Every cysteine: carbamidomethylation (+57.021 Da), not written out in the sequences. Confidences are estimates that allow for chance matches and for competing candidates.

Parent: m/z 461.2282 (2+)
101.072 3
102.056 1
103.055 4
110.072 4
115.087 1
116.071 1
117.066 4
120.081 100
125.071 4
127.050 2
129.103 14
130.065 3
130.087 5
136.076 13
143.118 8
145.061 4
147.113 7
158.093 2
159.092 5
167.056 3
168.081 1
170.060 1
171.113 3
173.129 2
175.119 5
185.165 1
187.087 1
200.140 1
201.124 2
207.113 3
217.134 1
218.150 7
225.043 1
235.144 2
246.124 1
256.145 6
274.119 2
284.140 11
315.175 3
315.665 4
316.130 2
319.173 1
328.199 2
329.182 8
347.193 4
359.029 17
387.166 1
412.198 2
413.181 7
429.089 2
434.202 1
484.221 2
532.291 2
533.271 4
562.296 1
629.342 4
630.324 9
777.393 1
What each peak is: [(147.11, "y1"), (218.15, "y2"), (347.19, "y3"), (533.27, "y4"), (630.32, "y5"), (315.67, "y5^2+"), (777.39, "y6"), (145.06, "b2"), (129.10, "y1-H2O"), (130.09, "y1-NH3"), (200.14, "y2-H2O"), (201.12, "y2-NH3"), (329.18, "y3-H2O"), (127.05, "b2-H2O"), (274.12, "b3-H2O"), (117.07, "a2"), (256.15, "internal PW-CO"), (284.14, "internal PW"), (316.13, "internal WQ[Deamidated]"), (387.17, "internal WQ[Deamidated]A"), (413.18, "internal PWQ[Deamidated]"), (484.22, "internal PWQ[Deamidated]A"), (120.08, "imm. F"), (159.09, "imm. W")]
Possible identities:
* GSFPWQ[Deamidated]AK: 0.98
Mods: deamidation on Q6 | Elemental formula: C44H60N10O12 | Monoisotopic mass: 920.4392 Da | Precursor error: +2.9 ppm | Bond coverage: 6 of 7

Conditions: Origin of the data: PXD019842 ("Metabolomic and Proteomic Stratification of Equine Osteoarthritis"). The sample was prepared from Equus caballus. Recorded for this sample: material: synovial fluid; extract: native (no depletion). Digestion: trypsin. Instrument | Q Exactive.